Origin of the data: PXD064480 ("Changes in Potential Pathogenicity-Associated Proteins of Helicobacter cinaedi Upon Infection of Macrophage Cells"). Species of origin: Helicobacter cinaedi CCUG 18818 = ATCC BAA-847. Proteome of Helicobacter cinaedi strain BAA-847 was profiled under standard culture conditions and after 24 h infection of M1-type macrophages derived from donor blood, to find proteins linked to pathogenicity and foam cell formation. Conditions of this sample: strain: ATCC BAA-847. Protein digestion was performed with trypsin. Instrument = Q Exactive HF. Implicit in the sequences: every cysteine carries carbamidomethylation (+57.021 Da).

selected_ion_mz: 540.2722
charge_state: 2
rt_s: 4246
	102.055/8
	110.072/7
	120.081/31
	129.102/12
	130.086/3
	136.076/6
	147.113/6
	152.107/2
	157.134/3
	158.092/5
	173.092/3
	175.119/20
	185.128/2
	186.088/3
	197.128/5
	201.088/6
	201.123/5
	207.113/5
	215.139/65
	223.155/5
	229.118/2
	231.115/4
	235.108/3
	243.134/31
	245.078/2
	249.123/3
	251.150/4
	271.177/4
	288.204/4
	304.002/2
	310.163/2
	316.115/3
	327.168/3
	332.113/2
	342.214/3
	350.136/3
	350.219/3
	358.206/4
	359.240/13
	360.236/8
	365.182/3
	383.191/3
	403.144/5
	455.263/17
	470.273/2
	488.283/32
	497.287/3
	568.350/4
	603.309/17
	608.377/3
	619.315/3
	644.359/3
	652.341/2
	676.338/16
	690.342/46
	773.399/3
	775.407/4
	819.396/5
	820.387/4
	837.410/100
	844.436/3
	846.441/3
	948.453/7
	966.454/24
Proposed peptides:
1. LEFSDEAIR	firm
Intensity explained: 72% | Bond coverage: 8 of 8 | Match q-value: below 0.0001 | Protein match: ATP-dependent protease ATP-binding subunit (hslU, A0AAI8QFP7) | Residues: 365-373 | Protein's organism: Helicobacter cinaedi | Measured neutral mass: 1078.530 Da
Identified fragments: 102.055 [immonium E]; 120.081 [immonium F]; 157.134 [int. AI-CO]; 158.092 [y(1)-NH3]; 173.092 [int. EA-CO]; 175.119 [y(1)]; 185.128 [int. AI]; 201.088 [int. EA]; 207.113 [int. FS-CO]; 215.139 [a(2)]; 235.108 [int. FS]; 243.134 [b(2)]; 245.078 [int. DE]; 271.177 [y(2)-NH3]; 288.204 [y(2)]; 316.115 [int. DEA]; 342.214 [y(3)-NH3]; 350.136 [int. FSD]; 359.240 [y(3)]; 403.144 [int. SDEA]; 470.273 [y(4)-H2O]; 488.283 [y(4)]; 603.309 [y(5)]; 690.342 [y(6)]; 819.396 [y(7)-H2O]; 820.387 [y(7)-NH3]; 837.410 [y(7)]; 966.454 [y(8)]
Likely also present: HIVFFEAVGGSDKGR, charge 3, m/z 540.28; its peaks: 251.150 [b(2)]; 350.219 [b(3)]; 360.236 [y(3)]; 497.287 [b(4)]; 619.315 [y(6)]; 644.359 [b(5)]; 676.338 [y(7)]; 773.399 [b(6)]; 775.407 [y(8)]; 844.436 [b(7)]; 846.441 [y(9)]